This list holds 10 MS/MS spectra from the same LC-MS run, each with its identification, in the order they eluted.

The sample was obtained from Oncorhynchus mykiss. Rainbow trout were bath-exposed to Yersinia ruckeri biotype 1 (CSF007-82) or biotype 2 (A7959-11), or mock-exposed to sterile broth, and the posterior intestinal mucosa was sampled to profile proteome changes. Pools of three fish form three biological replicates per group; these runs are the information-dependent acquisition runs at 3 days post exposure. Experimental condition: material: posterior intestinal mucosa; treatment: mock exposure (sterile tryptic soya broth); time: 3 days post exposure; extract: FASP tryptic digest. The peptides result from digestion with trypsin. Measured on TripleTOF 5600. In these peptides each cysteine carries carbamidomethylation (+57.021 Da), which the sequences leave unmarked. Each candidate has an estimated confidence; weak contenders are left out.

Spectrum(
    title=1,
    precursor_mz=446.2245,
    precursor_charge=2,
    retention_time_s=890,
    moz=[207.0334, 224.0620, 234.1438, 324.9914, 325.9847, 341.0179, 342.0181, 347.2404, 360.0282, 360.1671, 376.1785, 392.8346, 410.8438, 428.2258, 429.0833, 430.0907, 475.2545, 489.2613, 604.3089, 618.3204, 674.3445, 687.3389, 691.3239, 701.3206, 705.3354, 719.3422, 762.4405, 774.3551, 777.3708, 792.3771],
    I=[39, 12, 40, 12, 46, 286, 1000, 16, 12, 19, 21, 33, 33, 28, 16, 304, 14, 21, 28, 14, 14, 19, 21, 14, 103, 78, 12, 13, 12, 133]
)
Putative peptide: VSSELNDK
Probability: 90%
Lower-ranked matches: n/a
Calculated monoisotopic mass: 890.4345 Da
Precursor neutral mass: 890.434 Da
Residues whose order the peaks leave open: S3-E4, N6-K8
Peaks accounted for: y7 (792.3771), y6 (705.3354), y3 (376.1785), y4 (489.2613), y7-H2O (774.3551)

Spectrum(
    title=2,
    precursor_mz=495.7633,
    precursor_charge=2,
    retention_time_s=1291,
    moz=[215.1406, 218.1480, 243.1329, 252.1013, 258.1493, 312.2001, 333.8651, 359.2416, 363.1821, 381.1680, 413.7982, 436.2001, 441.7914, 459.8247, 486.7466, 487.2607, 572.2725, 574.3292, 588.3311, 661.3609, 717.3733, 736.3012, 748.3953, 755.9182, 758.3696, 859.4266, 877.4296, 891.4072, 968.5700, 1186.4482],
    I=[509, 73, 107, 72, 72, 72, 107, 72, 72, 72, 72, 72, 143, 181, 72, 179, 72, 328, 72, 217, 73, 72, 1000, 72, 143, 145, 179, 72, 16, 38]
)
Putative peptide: LESSSQALR
Probability: 99%
Lower-ranked matches: n/a
Calculated monoisotopic mass: 989.5142 Da
Precursor neutral mass: 989.512 Da
Residues whose order the peaks leave open: S5-Q6, A7-R9
Peaks accounted for: y7 (748.3953), a2 (215.1406), y5 (574.3292), y6 (661.3609), y8 (877.4296), y8-H2O (859.4266), b2 (243.1329), y3 (359.2416)

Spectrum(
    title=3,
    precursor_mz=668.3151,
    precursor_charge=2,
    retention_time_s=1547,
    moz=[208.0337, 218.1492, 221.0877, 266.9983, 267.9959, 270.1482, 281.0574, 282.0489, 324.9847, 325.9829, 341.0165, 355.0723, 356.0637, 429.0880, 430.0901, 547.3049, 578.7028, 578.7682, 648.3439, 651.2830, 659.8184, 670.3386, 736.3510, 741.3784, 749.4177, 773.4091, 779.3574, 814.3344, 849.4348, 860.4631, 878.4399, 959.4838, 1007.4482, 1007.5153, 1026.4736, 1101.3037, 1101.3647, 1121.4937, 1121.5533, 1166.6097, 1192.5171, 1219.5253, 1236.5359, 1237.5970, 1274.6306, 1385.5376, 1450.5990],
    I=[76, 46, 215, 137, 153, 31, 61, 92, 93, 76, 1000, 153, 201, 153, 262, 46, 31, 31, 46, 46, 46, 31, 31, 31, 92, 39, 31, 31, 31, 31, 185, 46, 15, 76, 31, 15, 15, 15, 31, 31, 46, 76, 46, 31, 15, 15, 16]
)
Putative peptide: VDNEETTTDLAK
Probability: 90%
Lower-ranked matches: n/a
Calculated monoisotopic mass: 1334.6202 Da
Precursor neutral mass: 1334.616 Da
Residues whose order the peaks leave open: N3-E4, T8-L10, A11-K12
Peaks accounted for: y8 (878.4399), y7 (749.4177), y11-NH3 (1219.5253), y2 (218.1492), y5 (547.3049), y6 (648.3439), y11 (1236.5359), y10 (1121.5533)

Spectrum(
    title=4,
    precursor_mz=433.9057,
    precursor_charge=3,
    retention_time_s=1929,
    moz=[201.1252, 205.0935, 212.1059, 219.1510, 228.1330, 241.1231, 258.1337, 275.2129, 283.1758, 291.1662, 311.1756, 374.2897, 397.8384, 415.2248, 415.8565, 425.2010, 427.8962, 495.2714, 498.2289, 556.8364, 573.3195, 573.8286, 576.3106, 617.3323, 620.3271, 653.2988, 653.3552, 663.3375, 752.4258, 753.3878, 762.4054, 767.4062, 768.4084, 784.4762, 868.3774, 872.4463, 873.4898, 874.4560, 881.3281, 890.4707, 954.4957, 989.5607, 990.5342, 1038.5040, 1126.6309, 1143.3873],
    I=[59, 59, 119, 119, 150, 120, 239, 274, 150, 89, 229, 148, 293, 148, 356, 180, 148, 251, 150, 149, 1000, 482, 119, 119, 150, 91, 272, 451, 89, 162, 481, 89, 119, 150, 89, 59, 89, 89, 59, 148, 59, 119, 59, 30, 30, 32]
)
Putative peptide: GPGVVQCDLVKK
Probability: 98%
Lower-ranked matches: n/a
Calculated monoisotopic mass: 1298.7017 Da
Precursor neutral mass: 1298.695 Da
Residues whose order the peaks leave open: G1-P2, C7-V10
Peaks accounted for: y10++ (573.3195), y6 (762.4054), y2 (275.2129), y8++ (495.2714), b4 (311.1756), a4 (283.1758), p-H2O+++ (427.8962), y7 (890.4707), b3 (212.1059), y8 (989.5607)

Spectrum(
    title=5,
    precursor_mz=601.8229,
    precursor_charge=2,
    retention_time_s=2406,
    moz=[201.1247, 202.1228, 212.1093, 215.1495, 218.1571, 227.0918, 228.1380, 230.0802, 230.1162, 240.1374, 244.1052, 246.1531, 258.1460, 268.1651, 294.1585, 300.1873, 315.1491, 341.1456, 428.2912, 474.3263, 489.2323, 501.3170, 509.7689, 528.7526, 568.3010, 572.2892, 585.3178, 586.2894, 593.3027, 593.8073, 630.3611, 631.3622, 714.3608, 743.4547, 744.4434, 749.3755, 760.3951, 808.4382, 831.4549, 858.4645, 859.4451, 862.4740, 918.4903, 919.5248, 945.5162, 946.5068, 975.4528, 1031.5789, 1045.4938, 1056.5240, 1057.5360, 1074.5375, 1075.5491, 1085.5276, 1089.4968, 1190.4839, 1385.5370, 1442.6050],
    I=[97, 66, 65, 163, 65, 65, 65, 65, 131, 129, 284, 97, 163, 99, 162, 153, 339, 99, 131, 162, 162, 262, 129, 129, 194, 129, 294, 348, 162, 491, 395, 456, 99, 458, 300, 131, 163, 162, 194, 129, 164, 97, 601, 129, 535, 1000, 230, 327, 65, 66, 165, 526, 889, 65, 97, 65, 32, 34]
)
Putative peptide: KESDLEAALAR
Probability: 99%
Lower-ranked matches: n/a
Calculated monoisotopic mass: 1201.6303 Da
Precursor neutral mass: 1201.631 Da
Residues whose order the peaks leave open: A7-L9, A10-R11
Peaks accounted for: y9 (945.5162), y10 (1074.5375), y7 (743.4547), y6 (630.3611), y5 (501.3170), y10-NH3 (1057.5360), b2 (258.1460), p-NH3++ (593.3027), b2-H2O (240.1374), y8 (858.4645), y2 (246.1531), y10-H2O (1056.5240)

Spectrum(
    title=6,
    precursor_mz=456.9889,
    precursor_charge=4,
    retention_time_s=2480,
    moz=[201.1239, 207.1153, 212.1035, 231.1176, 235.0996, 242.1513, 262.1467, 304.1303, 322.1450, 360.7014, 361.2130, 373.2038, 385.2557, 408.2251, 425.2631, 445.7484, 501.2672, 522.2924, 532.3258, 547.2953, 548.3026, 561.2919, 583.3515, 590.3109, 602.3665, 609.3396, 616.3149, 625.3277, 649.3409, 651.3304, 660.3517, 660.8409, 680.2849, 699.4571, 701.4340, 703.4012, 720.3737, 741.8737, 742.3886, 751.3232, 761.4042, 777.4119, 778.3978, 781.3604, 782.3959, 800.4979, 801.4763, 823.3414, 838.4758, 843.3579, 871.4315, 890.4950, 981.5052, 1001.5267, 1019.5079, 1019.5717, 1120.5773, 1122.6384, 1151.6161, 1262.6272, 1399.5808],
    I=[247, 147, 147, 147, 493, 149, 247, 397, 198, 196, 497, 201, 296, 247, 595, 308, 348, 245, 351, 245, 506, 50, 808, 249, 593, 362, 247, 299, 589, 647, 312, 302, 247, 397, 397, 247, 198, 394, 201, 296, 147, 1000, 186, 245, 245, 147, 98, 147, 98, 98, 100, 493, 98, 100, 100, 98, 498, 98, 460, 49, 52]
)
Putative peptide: ALGTYAQTELGHGTHLR
Probability: 99%
Lower-ranked matches: n/a
Calculated monoisotopic mass: 1823.9278 Da
Precursor neutral mass: 1823.926 Da
Residues whose order the peaks leave open: A1-G3, A6-Q7, T8-E9, H12-T14, H15-R17
Peaks accounted for: y7 (777.4119), y12-H2O++ (651.3304), y3 (425.2631), y10 (1120.5773), y8 (890.4950), y13++ (741.8737), y9-H2O++ (501.2672), y12++ (660.3517), y8++ (445.7484), y11-NH3++ (616.3149), y6++ (360.7014), b3 (242.1513), y9-H2O (1001.5267)

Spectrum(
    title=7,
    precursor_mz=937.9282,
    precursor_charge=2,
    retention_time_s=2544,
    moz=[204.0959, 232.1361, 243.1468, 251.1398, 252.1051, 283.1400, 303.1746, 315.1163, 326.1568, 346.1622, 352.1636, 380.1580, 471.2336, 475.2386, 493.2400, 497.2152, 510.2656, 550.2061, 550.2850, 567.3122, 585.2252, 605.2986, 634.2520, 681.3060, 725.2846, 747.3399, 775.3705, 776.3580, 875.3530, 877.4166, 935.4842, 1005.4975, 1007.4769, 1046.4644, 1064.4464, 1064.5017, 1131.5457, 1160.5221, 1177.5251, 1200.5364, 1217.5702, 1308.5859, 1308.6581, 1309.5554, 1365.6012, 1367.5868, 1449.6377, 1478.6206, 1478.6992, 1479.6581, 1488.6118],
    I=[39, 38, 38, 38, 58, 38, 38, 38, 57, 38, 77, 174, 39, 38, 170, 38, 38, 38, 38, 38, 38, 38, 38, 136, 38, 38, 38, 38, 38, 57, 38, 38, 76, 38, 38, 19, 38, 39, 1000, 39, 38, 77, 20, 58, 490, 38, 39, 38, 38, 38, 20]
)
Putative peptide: GPAGNIGMPGM[Oxidation]TGTQGEAGR
Probability: 85%
Lower-ranked matches: n/a
Calculated monoisotopic mass: 1873.8411 Da
Precursor neutral mass: 1873.842 Da
Residues whose order the peaks leave open: G1-G4, P9-T12, G13-E17, G19-R20
Peaks accounted for: y12 (1177.5251), y14 (1365.6012), b5-NH3 (380.1580), b6-NH3 (493.2400), b8-NH3 (681.3060), y13 (1308.5859), y5-H2O (471.2336), y12-NH3 (1160.5221), y15 (1478.6992), y2 (232.1361), b4 (283.1400), y3 (303.1746), b6 (510.2656), y8 (775.3705)

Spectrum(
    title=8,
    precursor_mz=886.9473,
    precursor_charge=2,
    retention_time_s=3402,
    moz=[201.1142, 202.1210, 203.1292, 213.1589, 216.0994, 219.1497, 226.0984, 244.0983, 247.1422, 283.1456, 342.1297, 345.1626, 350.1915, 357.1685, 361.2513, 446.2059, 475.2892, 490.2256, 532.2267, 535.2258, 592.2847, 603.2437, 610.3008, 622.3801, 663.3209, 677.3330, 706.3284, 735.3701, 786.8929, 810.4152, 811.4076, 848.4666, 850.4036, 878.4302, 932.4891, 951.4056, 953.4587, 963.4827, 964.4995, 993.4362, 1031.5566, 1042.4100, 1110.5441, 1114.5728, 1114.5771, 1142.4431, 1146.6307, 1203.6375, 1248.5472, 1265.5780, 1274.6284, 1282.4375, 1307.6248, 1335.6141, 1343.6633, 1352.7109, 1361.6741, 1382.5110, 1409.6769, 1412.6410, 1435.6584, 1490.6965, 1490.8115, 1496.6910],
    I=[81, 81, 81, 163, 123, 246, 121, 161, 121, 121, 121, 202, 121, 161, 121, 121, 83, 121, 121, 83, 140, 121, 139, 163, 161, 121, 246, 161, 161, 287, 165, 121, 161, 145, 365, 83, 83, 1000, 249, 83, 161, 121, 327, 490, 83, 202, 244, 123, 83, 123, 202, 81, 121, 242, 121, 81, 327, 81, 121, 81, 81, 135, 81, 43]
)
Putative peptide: SIYGNKFPDENFTLK
Probability: 90%
Lower-ranked matches: n/a
Calculated monoisotopic mass: 1771.8781 Da
Precursor neutral mass: 1771.880 Da
Residues whose order the peaks leave open: S1-I2, Y3-G4, N5-K6, P8-N11, T13-K15
Peaks accounted for: y8 (963.4827), y9 (1110.5441), b7 (810.4152), y13++ (786.8929), p-NH3++ (878.4302), b11 (1265.5780), int PDE (342.1297), y3 (361.2513), int PDENF (603.2437), b11-NH3 (1248.5472), y11 (1352.7109), b12 (1412.6410), b13-NH3 (1496.6910)

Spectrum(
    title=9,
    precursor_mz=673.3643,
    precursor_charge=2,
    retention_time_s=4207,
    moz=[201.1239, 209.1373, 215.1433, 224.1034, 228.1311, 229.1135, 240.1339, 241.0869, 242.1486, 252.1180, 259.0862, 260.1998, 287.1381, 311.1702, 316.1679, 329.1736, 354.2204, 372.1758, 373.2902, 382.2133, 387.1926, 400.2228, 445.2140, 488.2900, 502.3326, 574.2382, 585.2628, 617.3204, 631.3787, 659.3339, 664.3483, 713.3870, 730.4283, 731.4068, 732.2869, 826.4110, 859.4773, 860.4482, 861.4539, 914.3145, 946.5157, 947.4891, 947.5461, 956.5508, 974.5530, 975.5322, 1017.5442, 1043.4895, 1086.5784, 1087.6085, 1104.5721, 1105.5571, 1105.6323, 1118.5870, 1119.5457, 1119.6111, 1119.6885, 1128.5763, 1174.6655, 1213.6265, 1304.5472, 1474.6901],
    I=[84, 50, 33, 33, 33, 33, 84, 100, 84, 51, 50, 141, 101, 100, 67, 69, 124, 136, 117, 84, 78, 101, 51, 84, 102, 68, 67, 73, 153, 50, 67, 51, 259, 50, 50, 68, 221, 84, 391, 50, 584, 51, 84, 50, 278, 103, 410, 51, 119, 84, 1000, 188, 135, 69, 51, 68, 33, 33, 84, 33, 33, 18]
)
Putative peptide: AGLSASEVEELLK
Probability: 99%
Lower-ranked matches: n/a
Calculated monoisotopic mass: 1344.7137 Da
Precursor neutral mass: 1344.714 Da
Residues whose order the peaks leave open: A1-L3, E10-L11, L12-K13
Peaks accounted for: y10 (1104.5721), y8 (946.5157), y9 (1017.5442), y6 (730.4283), y7 (859.4773), y5 (631.3787), y2 (260.1998), int EEL (372.1758), y10-H2O (1086.5784), y4 (502.3326), b5 (400.2228), b4-H2O (311.1702), b5-H2O (382.2133), int LS (201.1239), b3 (242.1486), p-H2O++ (664.3483)

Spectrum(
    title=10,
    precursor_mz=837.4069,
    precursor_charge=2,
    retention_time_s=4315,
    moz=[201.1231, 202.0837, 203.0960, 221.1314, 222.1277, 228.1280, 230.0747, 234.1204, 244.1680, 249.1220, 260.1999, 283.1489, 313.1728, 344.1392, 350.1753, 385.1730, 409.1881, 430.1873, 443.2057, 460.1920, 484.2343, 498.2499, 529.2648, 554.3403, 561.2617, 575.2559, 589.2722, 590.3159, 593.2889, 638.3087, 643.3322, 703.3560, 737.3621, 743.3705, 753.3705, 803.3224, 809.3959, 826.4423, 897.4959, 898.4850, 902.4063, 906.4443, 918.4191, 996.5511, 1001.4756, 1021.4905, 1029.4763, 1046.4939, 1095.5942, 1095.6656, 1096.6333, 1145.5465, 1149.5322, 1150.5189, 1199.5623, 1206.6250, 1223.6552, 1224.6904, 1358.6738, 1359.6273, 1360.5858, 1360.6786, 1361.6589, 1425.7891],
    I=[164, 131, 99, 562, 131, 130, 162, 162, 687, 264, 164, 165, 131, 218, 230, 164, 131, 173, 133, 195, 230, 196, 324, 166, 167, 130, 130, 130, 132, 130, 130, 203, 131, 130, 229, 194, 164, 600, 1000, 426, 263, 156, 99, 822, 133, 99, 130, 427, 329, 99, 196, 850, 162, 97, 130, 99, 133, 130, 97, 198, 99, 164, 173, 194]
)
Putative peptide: SLDNVVEDVMNVDPK
Probability: 99%
Lower-ranked matches: n/a
Calculated monoisotopic mass: 1672.7978 Da
Precursor neutral mass: 1672.799 Da
Residues whose order the peaks leave open: S1-L2, E7-V9, M10-D13, P14-K15
Peaks accounted for: y10 (1145.5465), y2 (244.1680), y9 (1046.4939), b5 (529.2648), y6 (703.3560), int DVMN (460.1920), b4 (430.1873), b2 (201.1231), y13++ (737.3621), y9-NH3 (1029.4763), y12 (1358.6738)
Another precursor seems to contribute: TFTTQVVAGTNFFIK, charge 2, m/z 837.45; its peaks: y2 (260.1999), b3 (350.1753), y4 (554.3403), y8 (897.4959), y13 (1425.7891)